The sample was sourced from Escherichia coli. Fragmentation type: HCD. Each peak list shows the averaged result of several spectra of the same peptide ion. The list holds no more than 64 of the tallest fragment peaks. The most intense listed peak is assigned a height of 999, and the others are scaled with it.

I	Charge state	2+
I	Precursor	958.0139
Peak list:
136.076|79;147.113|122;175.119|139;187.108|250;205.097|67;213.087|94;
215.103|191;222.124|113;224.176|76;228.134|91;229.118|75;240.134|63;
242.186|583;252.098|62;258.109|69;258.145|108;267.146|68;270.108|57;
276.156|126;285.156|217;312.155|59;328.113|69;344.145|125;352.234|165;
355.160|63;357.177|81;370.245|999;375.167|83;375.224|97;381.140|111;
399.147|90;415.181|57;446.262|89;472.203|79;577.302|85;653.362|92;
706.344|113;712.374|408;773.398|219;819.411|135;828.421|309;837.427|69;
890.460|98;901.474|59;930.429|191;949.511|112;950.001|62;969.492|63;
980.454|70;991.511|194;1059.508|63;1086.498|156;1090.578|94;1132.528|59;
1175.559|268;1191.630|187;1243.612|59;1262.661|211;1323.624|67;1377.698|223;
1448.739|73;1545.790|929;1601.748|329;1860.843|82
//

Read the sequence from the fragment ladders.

A precursor at m/z 958.0139 with charge 2+ means a neutral mass of 1914.013 Da.

In the y series, reading runs from the C-terminus and begins at water plus a proton (19.018):
y1 147.113: +128.095 = K
y2 276.156: +129.043 = E
y3 375.224: +99.068 = V
y4 446.262: +71.038 = A
y5 577.302: +131.040 = M
y6 706.344: +129.042 = E
y8 890.460: +184.116 = a gap that could be A + L/I
y9 991.511: +101.051 = T
y10 1090.578: +99.067 = V
y11 1191.630: +101.052 = T
y12 1262.661: +71.031 = A
y13 1377.698: +115.037 = a gap consistent with D
y14 1448.739: +71.041 = A
y15 1545.790: +97.051 = P
Delta (MH+ - last y): 369.23 = a stretch of undetermined residues

b series, reading in from the N-terminus, initial value a proton (1.007):
b2 242.186: +241.179 = a gap that could be K + L/I
b3 370.245: +128.059 = Q
b(n) 653.362: +283.117 = a gap that could be P + W

Combined: (241.179 Da)QPA(115.037 Da)ATVT(184.116 Da)EMAVEK. These steps give only the mass of each gap.

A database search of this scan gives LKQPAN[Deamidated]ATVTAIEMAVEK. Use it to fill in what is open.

Gap 241.179 -> LK (241.179)
Gap 115.037 -> N[Deamidated] (115.027)
Gap 184.116 -> AI (184.121)
Total: 1914.013 Da calculated, 1914.013 Da from the precursor.

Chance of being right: 99%
Annotated peaks: 147.113 = y1, 224.176 = b2-H2O, 229.118 = internal VE, 242.186 = b2, 258.109 = internal AN[Deamidated]A, 258.145 = y2-H2O, 276.156 = y2, 352.234 = b3-H2O, 355.160 = internal PAN[Deamidated]A, 370.245 = b3, 375.224 = y3, 446.262 = y4, 577.302 = y5, 653.362 = b6, 706.344 = y6, 773.398 = y15²⁺, 828.421 = y16-H2O²⁺, 837.427 = y16²⁺, 890.460 = y8, 901.474 = y17²⁺, 949.511 = precursor-NH3²⁺, 950.001 = precursor-NH3²⁺ iso1, 991.511 = y9, 1090.578 = y10, 1191.630 = y11, 1262.661 = y12, 1377.698 = y13, 1448.739 = y14, 1545.790 = y15